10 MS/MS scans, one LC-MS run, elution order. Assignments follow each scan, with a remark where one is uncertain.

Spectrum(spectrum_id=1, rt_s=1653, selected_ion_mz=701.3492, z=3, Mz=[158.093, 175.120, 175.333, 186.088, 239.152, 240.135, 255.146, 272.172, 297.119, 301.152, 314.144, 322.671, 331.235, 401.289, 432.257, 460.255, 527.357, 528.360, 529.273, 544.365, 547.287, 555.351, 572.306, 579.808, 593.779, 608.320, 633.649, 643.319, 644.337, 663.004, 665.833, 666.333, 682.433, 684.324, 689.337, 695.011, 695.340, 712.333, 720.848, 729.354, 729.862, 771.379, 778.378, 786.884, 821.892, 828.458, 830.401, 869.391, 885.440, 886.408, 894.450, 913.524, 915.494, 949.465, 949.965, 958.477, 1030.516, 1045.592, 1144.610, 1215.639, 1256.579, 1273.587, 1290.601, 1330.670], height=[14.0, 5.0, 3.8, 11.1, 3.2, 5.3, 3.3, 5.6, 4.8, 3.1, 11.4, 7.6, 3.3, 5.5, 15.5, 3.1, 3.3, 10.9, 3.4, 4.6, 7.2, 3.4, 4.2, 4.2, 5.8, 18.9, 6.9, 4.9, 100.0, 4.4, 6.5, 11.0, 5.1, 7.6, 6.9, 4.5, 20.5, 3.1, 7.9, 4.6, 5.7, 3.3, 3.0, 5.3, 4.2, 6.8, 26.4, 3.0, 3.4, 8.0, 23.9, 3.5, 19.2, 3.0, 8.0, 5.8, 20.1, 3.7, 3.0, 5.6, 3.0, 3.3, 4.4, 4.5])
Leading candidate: NAQKSNQN(deam)GKDSK(prop)PSSTPR at M+1, 0.90
Protein's organism: Homo sapiens
Observed mass: 2101.026 Da (M+1 peak)
Fragment assignments: 644.337 y6, 830.401 y15^2, 894.450 y16^2, 695.340 precursor-17^3, 1030.516 y9, 915.494 y8, 608.320 y11^2, 158.093 a2, 314.144 b3, 186.088 b2, 666.333 y12^2 13C, 886.408 b8, 949.965 y17-17^2, 720.848 b13-17^2, 322.671 y6^2, 547.287 y5, 828.458 y7, 665.833 y12^2, 593.779 b11^2, 958.477 y17^2, 729.862 y13^2, 1215.639 y11, 272.172 y2, 786.884 y14^2, 175.120 y1, 643.319 b6, 297.119 b3-17, 729.354 b13^2, 1330.670 y12, 695.011 precursor-18^3, 663.004 y18^3, 821.892 y15-17^2, 579.808 y10^2, 529.273 b5, 885.440 y16-18^2, 255.146 y2-17, 1273.587 b12, 771.379 b7, 460.255 y4, 301.152 internal N(deam)GK, 869.391 b8-17, 949.465 y17-18^2, 778.378 y14-17^2

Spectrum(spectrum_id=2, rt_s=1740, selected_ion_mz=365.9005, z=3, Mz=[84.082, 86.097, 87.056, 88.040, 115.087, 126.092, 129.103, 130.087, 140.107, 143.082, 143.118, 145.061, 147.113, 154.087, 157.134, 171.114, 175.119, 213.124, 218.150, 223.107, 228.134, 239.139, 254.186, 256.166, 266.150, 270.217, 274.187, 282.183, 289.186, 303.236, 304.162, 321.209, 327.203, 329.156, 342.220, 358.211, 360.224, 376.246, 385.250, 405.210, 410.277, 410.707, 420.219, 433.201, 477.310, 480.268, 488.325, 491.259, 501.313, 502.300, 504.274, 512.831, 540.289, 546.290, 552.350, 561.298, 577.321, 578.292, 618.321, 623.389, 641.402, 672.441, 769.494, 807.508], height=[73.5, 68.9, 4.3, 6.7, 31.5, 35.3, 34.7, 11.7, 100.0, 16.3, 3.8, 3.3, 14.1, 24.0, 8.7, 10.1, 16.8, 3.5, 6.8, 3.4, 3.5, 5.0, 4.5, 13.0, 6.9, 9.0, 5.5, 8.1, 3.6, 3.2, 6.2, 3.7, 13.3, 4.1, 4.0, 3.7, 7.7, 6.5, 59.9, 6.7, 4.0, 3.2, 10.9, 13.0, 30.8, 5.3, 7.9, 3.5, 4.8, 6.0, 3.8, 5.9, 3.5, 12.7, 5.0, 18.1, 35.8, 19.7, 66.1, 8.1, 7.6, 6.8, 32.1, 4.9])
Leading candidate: AAK(prop)PK(prop)KAAAK, 0.80; else AAK(prop)PKK(prop)AAAK, 0.10
These differ only in where the modification sits.
Protein's organism: Homo sapiens
Observed mass: 1094.680 Da
Fragment assignments for the first candidate: 84.082 imm. K-17, 385.250 y7^2, 129.103 y1-18, 769.494 y7, 115.087 a2, 477.310 y8^2, 143.082 b2, 147.113 y1, 327.203 b3, 130.087 y1-17, 623.389 internal PK(prop)KAAA, 360.224 y4, 672.441 y6, 218.150 y2, 512.831 y9^2, 552.350 internal PK(prop)KAA, 807.508 b7, 342.220 y9^3, 410.277 internal PK(prop)K, 289.186 y3

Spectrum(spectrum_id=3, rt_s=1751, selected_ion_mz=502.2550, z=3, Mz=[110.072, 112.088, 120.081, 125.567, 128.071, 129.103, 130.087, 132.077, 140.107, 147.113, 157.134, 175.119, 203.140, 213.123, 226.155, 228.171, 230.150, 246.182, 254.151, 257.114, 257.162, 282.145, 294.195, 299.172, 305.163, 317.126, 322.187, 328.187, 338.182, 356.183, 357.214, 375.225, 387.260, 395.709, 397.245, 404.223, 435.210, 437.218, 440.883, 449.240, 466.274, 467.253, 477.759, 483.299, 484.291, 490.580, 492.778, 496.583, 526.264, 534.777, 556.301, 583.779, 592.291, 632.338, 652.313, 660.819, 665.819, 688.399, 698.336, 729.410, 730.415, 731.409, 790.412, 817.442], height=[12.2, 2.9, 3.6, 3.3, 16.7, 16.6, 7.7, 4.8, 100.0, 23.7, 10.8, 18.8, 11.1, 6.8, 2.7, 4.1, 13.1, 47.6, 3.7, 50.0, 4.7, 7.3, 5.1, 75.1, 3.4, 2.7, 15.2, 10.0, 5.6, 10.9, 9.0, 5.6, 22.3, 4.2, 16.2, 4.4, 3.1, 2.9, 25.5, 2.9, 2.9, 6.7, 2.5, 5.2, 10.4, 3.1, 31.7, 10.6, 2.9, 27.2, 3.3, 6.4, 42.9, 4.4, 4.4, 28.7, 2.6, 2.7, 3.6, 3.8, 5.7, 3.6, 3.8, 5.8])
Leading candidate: K(prop)HDNFPHNQRR, 0.85; else another sequence or form, 0.15
Protein's organism: Homo sapiens
Observed mass: 1503.743 Da
Fragment assignments: 592.291 y9^2, 660.819 y10^2, 534.777 y8^2, 440.883 y10^3, 175.119 y1, 322.187 b2, 110.072 imm. H, 157.134 a1, 496.583 precursor-17^3, 583.779 y9-17^2, 294.195 a2, 404.223 y6^2, 652.313 y10-17^2, 395.709 y6-17^2, 790.412 y6-17, 120.081 imm. F, 698.336 b5, 305.163 b2-17, 556.301 y4-17, 112.088 imm. R-17, 437.218 b3, 526.264 y8-17^2, 665.819 b10^2, 477.759 y7^2

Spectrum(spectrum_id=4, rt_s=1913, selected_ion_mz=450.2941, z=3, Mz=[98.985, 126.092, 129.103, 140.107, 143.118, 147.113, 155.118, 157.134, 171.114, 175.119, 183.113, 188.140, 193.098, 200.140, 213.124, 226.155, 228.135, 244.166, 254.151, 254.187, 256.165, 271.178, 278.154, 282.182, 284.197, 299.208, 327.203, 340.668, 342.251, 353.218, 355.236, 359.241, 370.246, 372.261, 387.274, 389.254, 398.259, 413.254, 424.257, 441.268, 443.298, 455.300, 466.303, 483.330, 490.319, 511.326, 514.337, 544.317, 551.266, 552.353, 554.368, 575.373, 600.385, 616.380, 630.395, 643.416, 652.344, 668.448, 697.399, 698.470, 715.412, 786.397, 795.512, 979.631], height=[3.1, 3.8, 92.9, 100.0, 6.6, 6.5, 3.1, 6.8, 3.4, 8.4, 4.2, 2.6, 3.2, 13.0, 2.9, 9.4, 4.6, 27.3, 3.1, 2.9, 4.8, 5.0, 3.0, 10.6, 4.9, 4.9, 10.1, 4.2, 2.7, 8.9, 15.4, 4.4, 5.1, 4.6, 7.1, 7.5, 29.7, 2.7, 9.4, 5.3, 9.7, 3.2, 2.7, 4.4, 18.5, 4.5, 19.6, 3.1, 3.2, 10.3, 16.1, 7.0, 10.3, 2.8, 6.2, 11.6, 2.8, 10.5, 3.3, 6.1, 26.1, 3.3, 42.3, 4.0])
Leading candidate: AKAVK(prop)PK(prop)AAKPK, 0.90
Observed mass: 1347.860 Da
Fragment assignments: 129.103 y1-18, 795.512 y7, 398.259 y7^2, 244.166 y2, 514.337 y5, 490.319 y8^2, 554.368 b5, 355.236 y3-17, 200.140 b2, 552.353 internal PK(prop)AAK, 327.203 internal K(prop)AA, 443.298 y4, 424.257 internal PK(prop)AA, 226.155 y2-18, 353.218 b4-17, 575.373 y10^2, 147.113 y1, 370.246 b4, 271.178 b3, 299.208 internal KAV, 372.261 y3, 483.330 internal KAVK(prop), 183.113 b2-17, 979.631 y8, 455.300 internal K(prop)AAK, 254.151 b3-17, 466.303 internal K(prop)PK(prop), 342.251 a4

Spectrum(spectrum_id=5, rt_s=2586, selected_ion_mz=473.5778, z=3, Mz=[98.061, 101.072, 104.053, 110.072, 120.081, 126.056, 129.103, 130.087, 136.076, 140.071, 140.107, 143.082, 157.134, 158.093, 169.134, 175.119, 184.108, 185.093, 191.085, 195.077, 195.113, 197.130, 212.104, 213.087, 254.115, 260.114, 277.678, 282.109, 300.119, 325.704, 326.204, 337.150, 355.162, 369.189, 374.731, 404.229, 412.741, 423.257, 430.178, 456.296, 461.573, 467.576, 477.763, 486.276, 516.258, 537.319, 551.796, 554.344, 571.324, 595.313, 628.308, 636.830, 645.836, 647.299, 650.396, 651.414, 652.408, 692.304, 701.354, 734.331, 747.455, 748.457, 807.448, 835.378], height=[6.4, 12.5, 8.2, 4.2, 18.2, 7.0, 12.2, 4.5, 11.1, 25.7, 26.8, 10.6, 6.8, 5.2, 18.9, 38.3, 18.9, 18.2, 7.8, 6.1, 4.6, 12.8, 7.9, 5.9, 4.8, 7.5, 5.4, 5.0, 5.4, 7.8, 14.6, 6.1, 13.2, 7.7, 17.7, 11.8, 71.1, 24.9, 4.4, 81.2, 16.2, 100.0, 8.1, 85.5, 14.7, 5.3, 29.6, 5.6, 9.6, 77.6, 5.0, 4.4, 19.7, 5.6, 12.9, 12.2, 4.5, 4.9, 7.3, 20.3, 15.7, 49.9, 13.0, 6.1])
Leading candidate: QTSMFPRDPK(prop)R, 0.90
Protein's organism: Homo sapiens
Observed mass: 1417.712 Da
Fragment assignments: 467.576 precursor-18^3, 486.276 y7^2, 456.296 y3, 595.313 y9^2, 412.741 y6^2, 175.119 y1, 551.796 y8^2, 645.836 y10^2, 120.081 imm. F, 516.258 internal FPRD, 807.448 y6-17, 101.072 a1, 404.229 y6-17^2, 571.324 y4, 104.053 imm. M, 477.763 y7-17^2, 212.104 b2-18, 369.189 internal PRD, 213.087 b2-17, 300.119 b3-17, 158.093 y1-17, 692.304 b6, 430.178 b4-18, 636.830 y10-18^2

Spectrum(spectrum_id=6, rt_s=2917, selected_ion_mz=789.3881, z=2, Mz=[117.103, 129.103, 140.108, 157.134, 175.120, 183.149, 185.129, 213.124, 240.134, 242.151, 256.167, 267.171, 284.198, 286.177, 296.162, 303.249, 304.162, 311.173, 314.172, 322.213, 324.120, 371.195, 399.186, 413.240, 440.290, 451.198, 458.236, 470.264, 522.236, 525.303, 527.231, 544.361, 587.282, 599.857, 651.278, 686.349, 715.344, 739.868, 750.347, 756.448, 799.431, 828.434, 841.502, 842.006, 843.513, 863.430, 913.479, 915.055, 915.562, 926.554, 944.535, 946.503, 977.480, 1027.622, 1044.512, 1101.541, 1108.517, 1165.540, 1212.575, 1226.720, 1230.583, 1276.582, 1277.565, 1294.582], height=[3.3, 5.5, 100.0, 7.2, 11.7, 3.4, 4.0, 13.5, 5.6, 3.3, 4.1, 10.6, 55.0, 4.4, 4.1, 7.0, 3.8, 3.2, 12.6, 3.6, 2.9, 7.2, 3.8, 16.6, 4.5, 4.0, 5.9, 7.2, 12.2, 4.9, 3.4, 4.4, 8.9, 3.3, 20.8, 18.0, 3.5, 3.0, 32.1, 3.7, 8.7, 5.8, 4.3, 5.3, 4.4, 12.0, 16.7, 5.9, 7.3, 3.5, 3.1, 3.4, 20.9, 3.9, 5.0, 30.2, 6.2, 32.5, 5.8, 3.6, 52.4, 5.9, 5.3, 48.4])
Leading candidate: VK(prop)EGMNIVEAM(ox)ER, 0.90
Protein's organism: Homo sapiens
Observed mass: 1576.762 Da
Fragment assignments: 284.198 b2, 1230.583 y11-64, 1294.582 y11, 1165.540 y10, 750.347 y6, 1101.541 y10-64, 977.480 y8, 651.278 y5, 686.349 y6-64, 913.479 y8-64, 413.240 b3, 314.172 internal K(prop)E, 522.236 y4, 863.430 y7, 175.120 y1, 267.171 b2-17, 587.282 y5-64, 799.431 y7-64, 371.195 internal K(prop)EG, 470.264 b4, 1108.517 y9, 458.236 y4-64, 828.434 b7, 1277.565 y11-17, 1044.512 y9-64, 286.177 internal K(prop)E-28, 296.162 internal K(prop)E-18, 451.198 y3, 304.162 y2, 715.344 b6

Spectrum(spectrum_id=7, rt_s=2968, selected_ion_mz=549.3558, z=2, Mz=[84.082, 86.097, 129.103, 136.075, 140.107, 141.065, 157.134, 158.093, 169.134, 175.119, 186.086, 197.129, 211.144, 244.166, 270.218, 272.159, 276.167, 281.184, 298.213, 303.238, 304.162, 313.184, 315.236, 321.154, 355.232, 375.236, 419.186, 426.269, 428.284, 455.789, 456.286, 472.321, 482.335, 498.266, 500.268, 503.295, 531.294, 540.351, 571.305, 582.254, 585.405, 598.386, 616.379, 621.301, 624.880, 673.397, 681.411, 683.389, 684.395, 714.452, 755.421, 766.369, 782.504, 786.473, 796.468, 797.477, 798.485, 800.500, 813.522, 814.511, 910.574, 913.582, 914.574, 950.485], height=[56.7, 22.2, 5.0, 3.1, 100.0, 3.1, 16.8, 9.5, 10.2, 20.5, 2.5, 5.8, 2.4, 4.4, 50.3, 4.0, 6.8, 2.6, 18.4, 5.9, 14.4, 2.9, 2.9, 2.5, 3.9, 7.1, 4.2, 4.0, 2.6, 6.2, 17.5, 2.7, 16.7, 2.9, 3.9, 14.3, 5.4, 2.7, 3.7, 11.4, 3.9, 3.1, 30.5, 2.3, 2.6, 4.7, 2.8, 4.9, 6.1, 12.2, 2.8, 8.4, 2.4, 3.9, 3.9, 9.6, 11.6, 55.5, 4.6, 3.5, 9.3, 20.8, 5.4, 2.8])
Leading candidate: K(prop)LK(prop)IQVTR, 0.85; else K(prop)LK(prop)LQVTR, 0.05
These differ only by I and L, which have the same mass.
Observed mass: 1096.697 Da
Fragment assignments for the first candidate: 800.500 y6, 270.218 a2, 616.379 y5, 86.097 imm. L/I, 913.582 y7, 175.119 y1, 298.213 b2, 157.134 a1, 482.335 b3, 503.295 y4, 158.093 y1-17, 375.236 y3, 276.167 y2, 426.269 internal K(prop)IQ, 540.351 precursor-18^2, 281.184 b2-17

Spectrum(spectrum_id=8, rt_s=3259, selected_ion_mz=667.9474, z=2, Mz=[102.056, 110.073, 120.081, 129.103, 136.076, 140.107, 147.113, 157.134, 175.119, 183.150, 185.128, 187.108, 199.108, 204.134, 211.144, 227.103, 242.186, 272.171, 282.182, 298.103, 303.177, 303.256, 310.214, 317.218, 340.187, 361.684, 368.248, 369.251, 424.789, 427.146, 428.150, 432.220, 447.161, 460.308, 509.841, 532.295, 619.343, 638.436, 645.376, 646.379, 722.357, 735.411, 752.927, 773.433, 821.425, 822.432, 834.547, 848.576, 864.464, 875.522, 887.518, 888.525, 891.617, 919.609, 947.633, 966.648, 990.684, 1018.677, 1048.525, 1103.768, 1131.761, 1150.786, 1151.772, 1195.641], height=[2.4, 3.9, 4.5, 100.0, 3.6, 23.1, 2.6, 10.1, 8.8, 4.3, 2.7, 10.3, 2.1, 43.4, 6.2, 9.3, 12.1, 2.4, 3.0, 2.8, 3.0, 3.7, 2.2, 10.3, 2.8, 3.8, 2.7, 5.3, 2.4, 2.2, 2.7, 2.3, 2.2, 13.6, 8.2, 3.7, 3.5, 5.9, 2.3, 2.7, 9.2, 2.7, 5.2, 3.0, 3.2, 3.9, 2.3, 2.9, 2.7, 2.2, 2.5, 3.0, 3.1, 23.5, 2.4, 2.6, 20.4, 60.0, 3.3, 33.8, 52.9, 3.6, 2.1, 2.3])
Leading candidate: AIK(prop)LRPIAVIKG, 0.90
Protein's organism: Homo sapiens
Observed mass: 1333.880 Da
Fragment assignments: 1018.677 b9, 1131.761 b10, 204.134 y2, 1103.768 a10, 919.609 b8, 990.684 a9, 460.308 b8^2, 242.186 internal IK, 187.108 y2-17, 317.218 y3, 157.134 a2, 509.841 b9^2, 211.144 internal PI, 638.436 b5, 369.251 b3, 183.150 internal PI-28, 891.617 a8, 282.182 internal PIA, 848.576 b7, 368.248 b6^2, 185.128 b2, 966.648 y9, 424.789 b7^2

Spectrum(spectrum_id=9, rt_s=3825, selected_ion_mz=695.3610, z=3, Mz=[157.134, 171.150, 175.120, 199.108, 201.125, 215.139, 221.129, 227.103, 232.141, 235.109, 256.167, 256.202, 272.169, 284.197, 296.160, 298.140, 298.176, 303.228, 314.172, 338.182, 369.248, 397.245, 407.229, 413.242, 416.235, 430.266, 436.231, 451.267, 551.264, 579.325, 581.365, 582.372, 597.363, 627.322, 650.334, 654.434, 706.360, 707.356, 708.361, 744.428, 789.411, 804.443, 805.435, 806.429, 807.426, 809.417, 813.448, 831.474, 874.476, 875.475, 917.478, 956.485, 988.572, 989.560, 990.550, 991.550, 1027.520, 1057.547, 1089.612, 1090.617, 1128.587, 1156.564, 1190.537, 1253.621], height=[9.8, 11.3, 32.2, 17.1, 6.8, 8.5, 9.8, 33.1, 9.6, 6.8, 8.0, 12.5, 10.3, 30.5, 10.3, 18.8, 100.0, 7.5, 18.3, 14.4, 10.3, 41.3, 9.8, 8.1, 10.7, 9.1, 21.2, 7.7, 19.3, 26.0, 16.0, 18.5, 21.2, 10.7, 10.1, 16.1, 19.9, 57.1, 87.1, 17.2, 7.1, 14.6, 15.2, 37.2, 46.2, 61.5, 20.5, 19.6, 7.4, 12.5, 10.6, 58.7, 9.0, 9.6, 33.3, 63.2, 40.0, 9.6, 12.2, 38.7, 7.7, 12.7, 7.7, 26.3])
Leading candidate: VK(prop)EK(prop)FSPEAFTEQLYR, 0.75; else another sequence or form, 0.25
Observed mass: 2083.061 Da
Fragment assignments: 708.361 y5, 809.417 y6, 956.485 y7, 1027.520 y8, 175.120 y1, 284.197 b2, 1253.621 y10, 579.325 y4, 597.363 b4, 813.448 b6-18, 298.140 internal PEA, 744.428 b5, 338.182 y2, 1156.564 y9, 256.202 a2, 416.235 b6^2, 407.229 b6-18^2, 1057.547 b8, 413.242 b3, 451.267 y3, 1128.587 b9

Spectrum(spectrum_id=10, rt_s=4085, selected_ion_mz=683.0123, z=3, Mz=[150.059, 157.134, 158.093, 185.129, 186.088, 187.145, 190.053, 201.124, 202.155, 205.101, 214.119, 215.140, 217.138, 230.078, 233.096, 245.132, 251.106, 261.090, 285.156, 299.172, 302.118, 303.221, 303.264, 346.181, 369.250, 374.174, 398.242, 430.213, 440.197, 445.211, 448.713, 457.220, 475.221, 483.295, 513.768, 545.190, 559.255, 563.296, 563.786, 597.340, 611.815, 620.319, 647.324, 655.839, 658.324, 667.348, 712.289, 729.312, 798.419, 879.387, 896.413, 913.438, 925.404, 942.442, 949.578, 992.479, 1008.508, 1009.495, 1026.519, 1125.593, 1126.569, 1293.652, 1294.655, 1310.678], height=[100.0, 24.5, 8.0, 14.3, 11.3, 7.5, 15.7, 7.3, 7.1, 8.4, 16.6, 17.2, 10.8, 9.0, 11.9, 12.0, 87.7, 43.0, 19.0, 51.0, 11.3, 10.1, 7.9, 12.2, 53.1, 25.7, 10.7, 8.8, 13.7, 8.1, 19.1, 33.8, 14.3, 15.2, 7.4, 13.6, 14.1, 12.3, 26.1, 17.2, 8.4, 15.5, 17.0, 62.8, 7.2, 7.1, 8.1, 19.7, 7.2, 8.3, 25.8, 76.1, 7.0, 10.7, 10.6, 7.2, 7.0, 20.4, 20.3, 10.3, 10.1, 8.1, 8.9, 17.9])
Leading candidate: ALK(prop)NNSNDIVNAIMELTM, 0.85; else another sequence or form, 0.15
Protein's organism: Homo sapiens
Observed mass: 2046.015 Da
Fragment assignments: 150.059 y1, 251.106 y2, 913.438 b8, 655.839 b12^2, 369.250 b3, 299.172 b5^2, 261.090 internal ME, 457.220 b8^2, 896.413 b8-17, 374.174 internal IME, 157.134 a2, 1009.495 b9-17, 1026.519 b9, 448.713 b8-17^2, 285.156 internal VNA, 1310.678 b12, 215.140 internal LT, 597.340 b5, 647.324 b12-17^2, 214.119 internal VN, 620.319 b11^2, 483.295 b4, 185.129 b2, 475.221 y4-18, 563.296 b10^2, 346.181 y3-18, 245.132 internal IM, 233.096 y2-18, 186.088 internal NA, 217.138 internal IM-28, 398.242 internal IVNA, 1125.593 b10, 230.078 internal ND, 1294.655 b12-17 13C, 430.213 internal NAIM, 611.815 b11-17^2, 445.211 internal AIME, 1293.652 b12-17, 158.093 internal NA-28, 187.145 internal LT-28, 513.768 b9^2, 798.419 b7, 667.348 b6-17, 1008.508 b9-18

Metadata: The analysed material came from Homo sapiens. Recorded for this sample: strain: U2OS; material: cells (histone gel bands from total extract). The protease here was trypsin. How were the spectra acquired? On Q Exactive HF, using HCD.